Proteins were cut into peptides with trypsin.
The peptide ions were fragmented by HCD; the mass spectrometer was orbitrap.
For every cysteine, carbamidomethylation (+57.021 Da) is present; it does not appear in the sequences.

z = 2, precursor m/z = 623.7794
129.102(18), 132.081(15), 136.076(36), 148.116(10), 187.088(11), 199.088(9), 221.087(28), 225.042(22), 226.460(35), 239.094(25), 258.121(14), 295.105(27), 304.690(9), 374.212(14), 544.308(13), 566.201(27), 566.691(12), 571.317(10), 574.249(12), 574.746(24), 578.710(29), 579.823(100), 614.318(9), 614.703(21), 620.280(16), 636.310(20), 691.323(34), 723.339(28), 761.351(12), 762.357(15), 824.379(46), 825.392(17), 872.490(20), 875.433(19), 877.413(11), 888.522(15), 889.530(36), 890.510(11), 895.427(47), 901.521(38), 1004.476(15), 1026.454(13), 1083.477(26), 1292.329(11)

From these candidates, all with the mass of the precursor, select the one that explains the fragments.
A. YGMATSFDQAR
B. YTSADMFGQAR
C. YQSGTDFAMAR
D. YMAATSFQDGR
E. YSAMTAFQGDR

A. Counting the matched b and y ions gives 7 for A, 3 for B, 1 for C, 1 for D and 1 for E.

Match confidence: 99%
Identified fragments: y3 = 374.212 | y5 = 636.310 | y6 = 723.339 | y7 = 824.379 | y8 = 895.427 | y9 = 1026.454 | y10 = 1083.477 | b2 = 221.087 | y8-H2O = 877.413 | imm(Y) = 136.076